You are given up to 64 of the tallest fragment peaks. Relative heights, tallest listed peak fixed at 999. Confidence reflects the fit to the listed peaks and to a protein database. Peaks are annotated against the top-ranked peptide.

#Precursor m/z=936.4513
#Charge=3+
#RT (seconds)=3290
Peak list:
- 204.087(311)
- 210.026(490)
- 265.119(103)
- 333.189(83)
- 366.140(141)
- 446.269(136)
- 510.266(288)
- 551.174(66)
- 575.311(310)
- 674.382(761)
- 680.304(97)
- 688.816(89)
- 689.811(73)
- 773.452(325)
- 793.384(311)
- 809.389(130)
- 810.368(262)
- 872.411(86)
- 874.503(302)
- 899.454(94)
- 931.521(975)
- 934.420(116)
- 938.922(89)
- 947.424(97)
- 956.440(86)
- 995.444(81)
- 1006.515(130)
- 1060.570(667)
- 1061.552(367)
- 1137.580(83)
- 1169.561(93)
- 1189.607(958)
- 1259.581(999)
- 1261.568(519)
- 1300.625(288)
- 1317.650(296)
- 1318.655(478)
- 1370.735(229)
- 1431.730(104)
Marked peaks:
m/z 333.189: y_3+ +TGR
m/z 446.269: y_4+ +L
m/z 575.311: y_5+ +E
m/z 674.382: y_6+ +V
m/z 773.452: y_7+ +V
m/z 874.503: y_8+ +T
m/z 931.521: y_9+ +G
m/z 1060.570: y_10+ +E
m/z 1189.607: y_11+ +E
m/z 1318.655: y_12+ +Q(deam)
m/z 1431.730: y_13+ +I
m/z 810.368: b_6+
m/z 947.424: b_7+ +H
m/z 688.816: b_11++
m/z 938.922: b_15++
m/z 1300.625: y_12-H2O+
m/z 551.174: b_4-H2O+
m/z 680.304: b_11-NH3++
m/z 265.119: a_2+
Peptide: EYEM(ox)KLHTEAQIQ(deam)EEGTVVELTGR [0.75]; else EYEM(ox)KLHTEAQIQEEGTVVELTGR at M+1 [0.15]
A deamidated peptide is hard to tell from a heavier isotope of the unmodified one.
Protein match: Alpha-2-macroglobulin (A2M, P01023)
Position in protein: 315-338
Organism: Homo sapiens

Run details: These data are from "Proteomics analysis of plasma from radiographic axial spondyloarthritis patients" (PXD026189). Derived from Homo sapiens. Peptides were produced with trypsin as the protease. Analysis was carried out on Q Exactive HF.